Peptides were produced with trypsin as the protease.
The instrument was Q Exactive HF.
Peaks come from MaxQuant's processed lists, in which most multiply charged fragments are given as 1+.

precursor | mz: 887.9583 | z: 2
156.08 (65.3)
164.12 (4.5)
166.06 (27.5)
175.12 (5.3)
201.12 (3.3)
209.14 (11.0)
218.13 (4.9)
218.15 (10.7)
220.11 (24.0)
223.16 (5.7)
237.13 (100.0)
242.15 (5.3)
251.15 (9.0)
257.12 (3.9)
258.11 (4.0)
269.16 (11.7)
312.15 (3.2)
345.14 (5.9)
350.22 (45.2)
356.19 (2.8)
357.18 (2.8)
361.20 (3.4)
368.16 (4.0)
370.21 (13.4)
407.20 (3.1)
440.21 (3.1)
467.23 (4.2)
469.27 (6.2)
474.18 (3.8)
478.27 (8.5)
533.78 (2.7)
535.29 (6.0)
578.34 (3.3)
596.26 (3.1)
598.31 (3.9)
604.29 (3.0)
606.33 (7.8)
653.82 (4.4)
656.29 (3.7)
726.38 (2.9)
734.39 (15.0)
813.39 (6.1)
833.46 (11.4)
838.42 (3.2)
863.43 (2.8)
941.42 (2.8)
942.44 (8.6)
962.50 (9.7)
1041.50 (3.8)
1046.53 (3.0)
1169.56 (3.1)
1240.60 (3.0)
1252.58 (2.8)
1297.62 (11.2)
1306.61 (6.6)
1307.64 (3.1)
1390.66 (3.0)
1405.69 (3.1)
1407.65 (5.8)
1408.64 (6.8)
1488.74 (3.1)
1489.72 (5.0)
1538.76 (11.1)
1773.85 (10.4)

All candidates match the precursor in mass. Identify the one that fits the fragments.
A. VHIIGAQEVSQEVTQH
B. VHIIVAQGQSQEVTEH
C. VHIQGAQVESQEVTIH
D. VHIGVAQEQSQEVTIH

C - VHIQGAQVESQEVTIH.

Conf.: firm
What each peak is:
156.08 → y1
201.12 → internal-VT
209.14 → a2
237.13 → b2
242.15 → internal-IQ
251.15 → y2-H2O
257.12 → internal-QGA
258.11 → internal-QE
269.16 → y2
345.14 → internal-ESQ
350.22 → b3
357.18 → internal-QVE
370.21 → y3
469.27 → y4
474.18 → internal-ESQE
478.27 → b4
535.29 → b5
578.34 → a6
598.31 → y5
606.33 → b6
653.82 → b12 2+
726.38 → y6
734.39 → b7
813.39 → y7
833.46 → b8
838.42 → y15 2+
942.44 → y8
962.50 → b9
1041.50 → y9
1169.56 → y10
1240.60 → y11
1297.62 → y12
1306.61 → b12
1405.69 → b13
1407.65 → y13-H2O
1408.64 → y13-NH3
1488.74 → b14-H2O
1489.72 → b14-NH3
1538.76 → y14